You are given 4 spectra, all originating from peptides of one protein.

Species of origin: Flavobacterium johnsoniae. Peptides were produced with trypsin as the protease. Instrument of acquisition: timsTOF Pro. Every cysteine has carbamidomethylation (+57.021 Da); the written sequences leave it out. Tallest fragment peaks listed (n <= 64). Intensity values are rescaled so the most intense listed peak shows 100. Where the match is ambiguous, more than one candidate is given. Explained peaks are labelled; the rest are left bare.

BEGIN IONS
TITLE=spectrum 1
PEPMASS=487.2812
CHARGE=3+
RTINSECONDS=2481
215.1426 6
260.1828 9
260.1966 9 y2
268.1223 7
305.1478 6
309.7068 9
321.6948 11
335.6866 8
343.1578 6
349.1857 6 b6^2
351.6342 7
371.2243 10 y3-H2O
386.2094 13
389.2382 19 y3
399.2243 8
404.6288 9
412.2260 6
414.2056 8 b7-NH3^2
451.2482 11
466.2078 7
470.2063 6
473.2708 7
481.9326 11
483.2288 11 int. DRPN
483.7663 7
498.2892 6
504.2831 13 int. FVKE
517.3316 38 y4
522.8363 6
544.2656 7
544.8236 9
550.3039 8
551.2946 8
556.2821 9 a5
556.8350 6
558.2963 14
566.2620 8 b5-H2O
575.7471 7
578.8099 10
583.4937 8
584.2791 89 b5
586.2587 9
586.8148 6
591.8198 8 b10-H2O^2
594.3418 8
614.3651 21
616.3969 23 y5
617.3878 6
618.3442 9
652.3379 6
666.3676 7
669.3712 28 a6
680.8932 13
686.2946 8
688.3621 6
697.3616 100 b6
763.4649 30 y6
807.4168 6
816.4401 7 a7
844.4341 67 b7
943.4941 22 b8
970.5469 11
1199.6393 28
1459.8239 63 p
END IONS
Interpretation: TDRPNLFVKELK (99%)

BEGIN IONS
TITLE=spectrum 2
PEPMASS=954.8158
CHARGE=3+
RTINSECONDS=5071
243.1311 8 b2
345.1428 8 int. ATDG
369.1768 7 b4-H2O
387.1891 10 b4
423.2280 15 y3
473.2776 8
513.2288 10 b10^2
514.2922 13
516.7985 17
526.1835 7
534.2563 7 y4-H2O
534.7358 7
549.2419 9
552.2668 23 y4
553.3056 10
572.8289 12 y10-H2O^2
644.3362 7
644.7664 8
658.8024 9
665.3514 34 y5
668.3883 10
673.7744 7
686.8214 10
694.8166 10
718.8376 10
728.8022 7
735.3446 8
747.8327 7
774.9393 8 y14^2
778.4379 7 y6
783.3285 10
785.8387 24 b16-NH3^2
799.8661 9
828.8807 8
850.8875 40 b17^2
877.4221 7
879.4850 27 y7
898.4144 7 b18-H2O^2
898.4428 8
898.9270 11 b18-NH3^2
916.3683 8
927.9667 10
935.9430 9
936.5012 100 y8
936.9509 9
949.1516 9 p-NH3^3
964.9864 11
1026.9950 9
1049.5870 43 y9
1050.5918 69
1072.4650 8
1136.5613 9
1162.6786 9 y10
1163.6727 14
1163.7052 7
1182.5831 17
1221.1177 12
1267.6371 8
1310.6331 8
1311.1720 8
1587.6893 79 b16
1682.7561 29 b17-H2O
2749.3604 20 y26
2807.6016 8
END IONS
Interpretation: IESGLNCGGHAFATDGLLLGTILEEFK (99%)

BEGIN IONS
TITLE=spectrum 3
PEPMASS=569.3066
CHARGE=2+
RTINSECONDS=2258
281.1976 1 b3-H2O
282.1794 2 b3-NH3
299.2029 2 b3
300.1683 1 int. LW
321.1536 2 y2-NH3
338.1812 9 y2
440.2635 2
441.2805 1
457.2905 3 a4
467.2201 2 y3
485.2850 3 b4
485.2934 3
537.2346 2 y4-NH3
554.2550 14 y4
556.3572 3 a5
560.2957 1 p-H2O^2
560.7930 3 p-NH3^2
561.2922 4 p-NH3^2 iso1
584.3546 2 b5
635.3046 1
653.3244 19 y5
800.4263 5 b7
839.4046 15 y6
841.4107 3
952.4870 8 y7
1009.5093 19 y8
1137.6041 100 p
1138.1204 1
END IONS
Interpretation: KGLWVSEYR (99%)

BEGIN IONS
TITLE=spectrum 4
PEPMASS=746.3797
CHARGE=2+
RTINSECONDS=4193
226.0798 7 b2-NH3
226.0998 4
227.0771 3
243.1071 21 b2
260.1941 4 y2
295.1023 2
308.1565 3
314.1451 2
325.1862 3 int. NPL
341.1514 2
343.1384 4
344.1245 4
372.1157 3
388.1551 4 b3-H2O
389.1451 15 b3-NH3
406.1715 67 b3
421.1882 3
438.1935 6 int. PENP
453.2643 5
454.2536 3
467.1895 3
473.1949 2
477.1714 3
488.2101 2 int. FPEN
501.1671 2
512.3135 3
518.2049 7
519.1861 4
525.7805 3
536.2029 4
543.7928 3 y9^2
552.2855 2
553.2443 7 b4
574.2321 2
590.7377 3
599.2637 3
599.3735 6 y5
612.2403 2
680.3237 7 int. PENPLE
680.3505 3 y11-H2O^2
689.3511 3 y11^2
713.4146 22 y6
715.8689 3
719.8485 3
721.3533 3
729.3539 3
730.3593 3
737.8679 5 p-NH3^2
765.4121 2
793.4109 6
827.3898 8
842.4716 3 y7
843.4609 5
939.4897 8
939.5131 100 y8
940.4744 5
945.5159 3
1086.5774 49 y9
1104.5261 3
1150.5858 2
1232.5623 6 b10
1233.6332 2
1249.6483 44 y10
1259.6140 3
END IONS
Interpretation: NQYFPENPLELK (99%)

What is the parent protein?
Uncharacterized protein (SAMN05444388_11124, A0A1M5T826).

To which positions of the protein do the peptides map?
KGLWVSEYR (240-248), IESGLNCGGHAFATDGLLLGTILEEFK (249-275), NQYFPENPLELK (297-308), TDRPNLFVKELK (513-524).

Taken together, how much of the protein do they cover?
60 of 602 residues (10%).